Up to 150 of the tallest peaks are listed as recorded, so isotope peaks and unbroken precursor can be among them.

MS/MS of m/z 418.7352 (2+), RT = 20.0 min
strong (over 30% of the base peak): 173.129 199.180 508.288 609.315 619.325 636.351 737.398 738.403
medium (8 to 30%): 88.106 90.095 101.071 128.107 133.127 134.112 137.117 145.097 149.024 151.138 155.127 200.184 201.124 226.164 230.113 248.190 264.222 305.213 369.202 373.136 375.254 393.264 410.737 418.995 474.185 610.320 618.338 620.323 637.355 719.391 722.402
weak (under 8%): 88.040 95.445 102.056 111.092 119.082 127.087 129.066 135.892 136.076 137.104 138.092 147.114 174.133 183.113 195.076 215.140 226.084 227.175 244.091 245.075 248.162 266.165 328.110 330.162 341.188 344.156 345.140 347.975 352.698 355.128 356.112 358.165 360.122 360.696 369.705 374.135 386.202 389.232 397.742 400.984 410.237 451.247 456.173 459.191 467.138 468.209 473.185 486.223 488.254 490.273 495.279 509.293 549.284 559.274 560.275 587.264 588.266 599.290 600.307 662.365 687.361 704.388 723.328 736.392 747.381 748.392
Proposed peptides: {"VTQDELK[+4.0251]": "99%"}
PTMs: a SILAC label on K7
Theoretical neutral mass: 835.4589 Da
Mass error: -3.7 ppm
Bonds covered: 6 of 6
Source protein: Nucleolin (NCL, P19338)
Protein's organism: Homo sapiens
Measured neutral mass: 835.456 Da
Stretches of unproven order: none
Peak labels: 737.40 is y6; 173.13 is a2; 636.35 is y5; 738.40 is y6 13C; 619.33 is y5-NH3; 508.29 is y4; 201.12 is b2; 133.13 is y1-H2O; 151.14 is y1; 264.22 is y2; 618.34 is y5-H2O; 101.07 is immonium Q; 474.19 is int TQDE; 230.11 is int TQ; 373.14 is int QDE; 375.25 is y3-H2O; 393.26 is y3; 620.32 is y5-NH3 13C; 134.11 is y1-NH3; 637.36 is y5 13C; 369.20 is y6++; 719.39 is y6-H2O; 102.06 is immonium E; 355.13 is int QDE-H2O; 244.09 is int QD; 509.29 is y4 13C; 345.14 is int TQD; 174.13 is a2 13C; 183.11 is b2-H2O; 88.04 is immonium D; 245.08 is int DE; 369.71 is y6++ 13C; 486.22 is int QDEL

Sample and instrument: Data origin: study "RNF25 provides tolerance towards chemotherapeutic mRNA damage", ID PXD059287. Sample organism: Homo sapiens. Recorded for this sample: strain: HAP1; material: cells; dose: 5 µM; time: 4 hours; extract: diGly (ubiquitin remnant) peptide enrichment. Proteolytic enzyme: trypsin. Acquired on Q Exactive Plus with HCD.